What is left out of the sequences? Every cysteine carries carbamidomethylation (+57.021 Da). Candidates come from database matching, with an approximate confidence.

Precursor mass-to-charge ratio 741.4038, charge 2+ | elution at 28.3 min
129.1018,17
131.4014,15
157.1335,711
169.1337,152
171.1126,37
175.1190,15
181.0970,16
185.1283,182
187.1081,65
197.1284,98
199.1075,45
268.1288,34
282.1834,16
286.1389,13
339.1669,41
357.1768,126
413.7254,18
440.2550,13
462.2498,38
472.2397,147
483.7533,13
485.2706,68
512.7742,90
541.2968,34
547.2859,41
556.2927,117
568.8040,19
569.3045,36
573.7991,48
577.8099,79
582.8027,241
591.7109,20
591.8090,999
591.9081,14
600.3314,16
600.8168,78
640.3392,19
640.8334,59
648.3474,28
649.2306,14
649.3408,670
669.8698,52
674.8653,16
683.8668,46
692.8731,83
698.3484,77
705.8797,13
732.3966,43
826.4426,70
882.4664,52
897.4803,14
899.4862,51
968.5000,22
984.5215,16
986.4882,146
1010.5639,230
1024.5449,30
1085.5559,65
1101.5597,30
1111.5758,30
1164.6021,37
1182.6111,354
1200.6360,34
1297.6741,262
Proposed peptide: AIPVSREEKPTSAP
Reliability: 99%
Lower-ranked matches: none found
Molecular formula: C64H108N18O22 | Monoisotopic mass: 1480.7886 Da | Precursor error: +3.0 ppm | Source protein: Alpha-crystallin A chain (CRYAA, P02489) | Organism: Homo sapiens | Measured neutral mass: 1480.793 Da | Order not fixed by the main ion series: S5-E8, P10-S12
Explained peaks:
129.1018,17 "?"
131.4014,15 "?"
157.1335,711 "a2+"
169.1337,152 "internal PV-CO"
171.1126,37 "internal PT-CO"
175.1190,15 "?"
181.0970,16 "internal PT-H2O"
185.1283,182 "b2+"
187.1081,65 "y2+"
197.1284,98 "internal PV"
199.1075,45 "internal PT"
268.1288,34 "internal PTS-H2O"
282.1834,16 "b3+"
286.1389,13 "internal PTS"
339.1669,41 "?"
357.1768,126 "y4-H2O+"
413.7254,18 "?"
440.2550,13 "?"
462.2498,38 "?"
472.2397,147 "y5+"
483.7533,13 "?"
485.2706,68 "?"
512.7742,90 "?"
541.2968,34 "?"
547.2859,41 "?"
556.2927,117 "?"
568.8040,19 "?"
569.3045,36 "internal PVSRE"
573.7991,48 "?"
577.8099,79 "?"
582.8027,241 "?"
591.7109,20 "?"
591.8090,999 "y11-H2O++"
591.9081,14 "?"
600.3314,16 "y6+"
600.8168,78 "y11++"
640.3392,19 "y12-H2O++"
640.8334,59 "y12-NH3++"
648.3474,28 "b12++"
649.2306,14 "?"
649.3408,670 "y12++"
669.8698,52 "?"
674.8653,16 "b13-H2O++"
683.8668,46 "b13++"
692.8731,83 "?"
698.3484,77 "internal PVSREE"
705.8797,13 "y13++"
732.3966,43 "p-H2O++"
826.4426,70 "?"
882.4664,52 "b8+"
897.4803,14 "?"
899.4862,51 "?"
968.5000,22 "?"
984.5215,16 "?"
986.4882,146 "?"
1010.5639,230 "b9+"
1024.5449,30 "?"
1085.5559,65 "?"
1101.5597,30 "y10+"
1111.5758,30 "?"
1164.6021,37 "?"
1182.6111,354 "y11-H2O+"
1200.6360,34 "y11+"
1297.6741,262 "y12+"

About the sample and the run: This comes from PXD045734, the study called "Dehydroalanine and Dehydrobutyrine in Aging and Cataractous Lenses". Material from Homo sapiens was analysed. The proteins had been digested by trypsin. Setup: Q Exactive, HCD.